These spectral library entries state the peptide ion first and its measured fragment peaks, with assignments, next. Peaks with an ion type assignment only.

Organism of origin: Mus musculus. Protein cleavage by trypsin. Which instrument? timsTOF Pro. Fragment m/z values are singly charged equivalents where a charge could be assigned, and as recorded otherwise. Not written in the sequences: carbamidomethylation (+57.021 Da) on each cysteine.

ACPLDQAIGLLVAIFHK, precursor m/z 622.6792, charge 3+
284.173 , 5 y2
431.247 , 11 y3
544.319 , 33 y4
615.351 , 29 y5
638.348 , 19 internal PLDQAI
714.428 , 100 y6
756.335 , 19 b7
827.513 , 25 y7
940.594 , 8 y8
997.608 , 45 y9
1110.712 , 11 y10
1424.811 , 9 y13
1634.966 , 87 y15
Estimated confidence: 0.99

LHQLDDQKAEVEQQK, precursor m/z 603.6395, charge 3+
258.144 , 16 y2-NH3
275.169 , 12 y2
535.768 , 17 y9-NH3++
544.296 , 24 y9++
565.947 , 57 y14+++
590.289 , 18 b5-NH3
631.337 , 15 y5
704.325 , 13 b6-H2O
705.333 , 15 b6-NH3
707.354 , 10 y12-NH3++
760.390 , 30 y6
771.363 , 14 y13-NH3++
779.888 , 33 y13++
831.421 , 47 y7
850.403 , 14 b7
1808.912 , 100 parent
Estimated confidence: 0.99